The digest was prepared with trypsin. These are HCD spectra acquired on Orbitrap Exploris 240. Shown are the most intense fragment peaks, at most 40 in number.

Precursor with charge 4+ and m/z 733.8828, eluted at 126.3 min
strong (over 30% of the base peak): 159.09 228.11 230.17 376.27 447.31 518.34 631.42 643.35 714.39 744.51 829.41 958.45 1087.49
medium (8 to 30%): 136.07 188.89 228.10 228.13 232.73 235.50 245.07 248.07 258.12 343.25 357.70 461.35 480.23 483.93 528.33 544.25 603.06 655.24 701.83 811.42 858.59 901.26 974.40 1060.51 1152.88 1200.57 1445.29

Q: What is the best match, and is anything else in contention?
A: (+229.16)-LANDADEELNSC(+57.02)SAVAWLILAAK(+229.16)
Estimated confidence: high

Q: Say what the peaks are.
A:
imm W 159.09
internal LN 228.13
cleaved tag 230.17
internal DE 245.07
internal SC(+57.02) 248.07
internal AW 258.12
b1 343.25
y1 376.27
y2 447.31
y3 518.34
b3 528.33
y4 631.42
b4 643.35
b5 714.39
y5 744.51
b6 829.41
b7 958.45
b8 1087.49
b9 1200.57

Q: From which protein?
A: Wolframin (Wfs1, P56695), residues 114 to 136.

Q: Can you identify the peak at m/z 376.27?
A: Identity of m/z 376.27: y1 - the last residue (K), charge 1+.